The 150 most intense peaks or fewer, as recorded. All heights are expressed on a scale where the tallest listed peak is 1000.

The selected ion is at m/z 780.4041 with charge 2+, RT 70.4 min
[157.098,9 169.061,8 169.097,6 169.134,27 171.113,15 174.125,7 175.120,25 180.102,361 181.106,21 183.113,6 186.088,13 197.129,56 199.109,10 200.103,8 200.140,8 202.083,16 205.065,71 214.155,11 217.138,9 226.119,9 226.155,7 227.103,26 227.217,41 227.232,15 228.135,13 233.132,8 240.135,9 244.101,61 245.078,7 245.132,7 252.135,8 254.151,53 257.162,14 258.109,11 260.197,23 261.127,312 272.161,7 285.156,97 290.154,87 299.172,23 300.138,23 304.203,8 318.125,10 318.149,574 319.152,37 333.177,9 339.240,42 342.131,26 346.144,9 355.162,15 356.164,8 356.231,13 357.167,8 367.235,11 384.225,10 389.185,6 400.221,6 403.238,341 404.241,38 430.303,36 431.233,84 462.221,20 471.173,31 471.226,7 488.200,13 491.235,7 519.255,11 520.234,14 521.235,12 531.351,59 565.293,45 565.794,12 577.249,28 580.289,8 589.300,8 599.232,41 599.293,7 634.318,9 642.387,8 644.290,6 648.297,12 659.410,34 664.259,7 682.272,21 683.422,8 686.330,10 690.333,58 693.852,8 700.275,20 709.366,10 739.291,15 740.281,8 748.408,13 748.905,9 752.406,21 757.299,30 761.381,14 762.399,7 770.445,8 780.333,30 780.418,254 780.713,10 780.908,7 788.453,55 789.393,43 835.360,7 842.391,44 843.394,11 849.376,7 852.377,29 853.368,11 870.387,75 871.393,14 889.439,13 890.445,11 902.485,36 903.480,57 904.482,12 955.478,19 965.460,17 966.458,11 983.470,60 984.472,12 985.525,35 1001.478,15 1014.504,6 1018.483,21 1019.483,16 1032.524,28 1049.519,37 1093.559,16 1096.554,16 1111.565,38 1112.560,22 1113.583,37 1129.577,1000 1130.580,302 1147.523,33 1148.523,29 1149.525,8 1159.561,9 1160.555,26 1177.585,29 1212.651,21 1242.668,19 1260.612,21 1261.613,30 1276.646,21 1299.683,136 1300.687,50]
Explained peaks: 171.113 is internal-GI | 197.129 is b2-CH4SO+ | 199.109 is internal-PE-CO | 205.065 is internal-M(+15.99)G | 227.103 is internal-PE | 233.132 is a2+ | 245.078 is internal-ED | 254.151 is b3-CH4SO+ | 258.109 is internal-EQ | 260.197 is y2+ | 261.127 is b2+ | 272.161 is internal-TGL | 290.154 is a3+ | 300.138 is b3-H2O+ | 318.149 is b3+ | 319.152 is b3+ M+1 | 342.131 is internal-PED | 367.235 is b4-CH4SO+ | 400.221 is internal-QTGL | 403.238 is a4+ | 404.241 is a4+ M+1 | 430.303 is y4+ | 431.233 is b4+ | 471.173 is internal-PEDE | 531.351 is y5+ | 565.293 is y10++ | 565.794 is y10++ M+1 | 599.232 is internal-PEDEQ | 642.387 is y6-NH3+ | 659.410 is y6+ | 748.408 is precursor-CH4SO++ | 748.905 is precursor-CH4SO++ M+1 | 770.445 is y7-H2O+ | 788.453 is y7+ | 903.480 is y8+ | 904.482 is y8+ M+1 | 965.460 is b9-CH4SO+ | 966.458 is b9-CH4SO+ M+1 | 1014.504 is y9-H2O+ | 1032.524 is y9+ | 1111.565 is y10-H2O+ | 1112.560 is y10-H2O+ M+1 | 1129.577 is y10+ | 1130.580 is y10+ M+1 | 1242.668 is y11+ | 1299.683 is y12+ | 1300.687 is y12+ M+1
ID: IM(+15.99)GIPEDEQTGLLK (confidence 0.99)
PTMs: oxidation on M2; Precursor error: +1.5 ppm; Matched intensity: 61%; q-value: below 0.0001; Protein: Myosin-9a isoform X1 (myh9a, A0A8M2BD16); Taxon: Danio rerio

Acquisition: Sample source (organism): Danio rerio. The study asks how the germline-specific cap-binding protein eIF4E1b stores and represses maternal mRNAs in zebrafish. Interaction partners were identified by anti-GFP immunoprecipitation with mass spectrometry from oocytes and embryos expressing GFP-tagged eIF4E1b or eIF4E1c, with wild-type lysates as bead controls. TMT proteomics of embryo stages and proteomics of mutant gonads were also performed. The digesting enzyme was trypsin. Fragmented by HCD.